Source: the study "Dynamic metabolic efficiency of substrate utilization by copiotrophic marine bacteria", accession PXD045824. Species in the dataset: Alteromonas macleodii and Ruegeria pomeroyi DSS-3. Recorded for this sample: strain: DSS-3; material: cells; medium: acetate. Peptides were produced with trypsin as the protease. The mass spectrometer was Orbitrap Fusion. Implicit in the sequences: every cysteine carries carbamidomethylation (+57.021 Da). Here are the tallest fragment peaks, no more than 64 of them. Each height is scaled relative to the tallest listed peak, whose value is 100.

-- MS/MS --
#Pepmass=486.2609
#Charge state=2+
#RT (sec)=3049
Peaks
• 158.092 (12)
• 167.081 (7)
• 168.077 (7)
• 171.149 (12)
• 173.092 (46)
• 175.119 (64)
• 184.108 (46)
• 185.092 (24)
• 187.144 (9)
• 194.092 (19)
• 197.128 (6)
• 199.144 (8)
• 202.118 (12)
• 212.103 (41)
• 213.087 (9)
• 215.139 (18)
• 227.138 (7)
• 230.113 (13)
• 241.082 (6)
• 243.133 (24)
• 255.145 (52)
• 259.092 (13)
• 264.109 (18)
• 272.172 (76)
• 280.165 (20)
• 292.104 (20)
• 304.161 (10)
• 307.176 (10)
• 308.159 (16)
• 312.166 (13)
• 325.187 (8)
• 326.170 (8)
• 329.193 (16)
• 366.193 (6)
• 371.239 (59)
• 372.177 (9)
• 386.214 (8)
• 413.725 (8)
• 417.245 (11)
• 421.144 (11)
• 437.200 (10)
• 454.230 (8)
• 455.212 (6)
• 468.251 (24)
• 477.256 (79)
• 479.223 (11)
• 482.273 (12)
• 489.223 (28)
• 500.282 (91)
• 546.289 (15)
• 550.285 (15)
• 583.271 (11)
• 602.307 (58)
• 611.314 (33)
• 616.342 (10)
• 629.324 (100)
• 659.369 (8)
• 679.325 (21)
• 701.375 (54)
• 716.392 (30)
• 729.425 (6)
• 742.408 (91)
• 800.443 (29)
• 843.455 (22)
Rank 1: QTLEEVPR
Probability correct: 99%
Modified residues: none; Precursor mass error: -1.1 ppm; Explained intensity: 57%; Bond coverage: 7 of 7; Protein match: tRNA (guanine-N(7)-)-methyltransferase (trmB, Q5LLK8); Location: 184-191; Taxon: Ruegeria pomeroyi; Stretches of unproven order: none
Fragment annotation: y1-NH3 at 158.092, y1 at 175.119, internal TL-CO at 187.144, internal VP at 197.128, a2 at 202.118, b2-H2O at 212.103, b2-NH3 at 213.087, internal TL at 215.139, b2 at 230.113, internal EE-H2O at 241.082, internal LE at 243.133, y2-NH3 at 255.145, internal EE at 259.092, y2 at 272.172, b3-H2O at 325.187, b3-NH3 at 326.170, y3 at 371.239, internal LEE at 372.177, b4-H2O at 454.230, b4-NH3 at 455.212, parent-H2O²⁺ at 477.256, y4-H2O at 482.273, y4 at 500.282, b5-H2O at 583.271, y5-H2O at 611.314, y5 at 629.324, y6 at 742.408, y7 at 843.455
Probably co-isolated: AGQGLEIER (2+, m/z 486.76): y2 at 304.161, y3 at 417.245, y4 at 546.289, y5 at 659.369, y6 at 716.392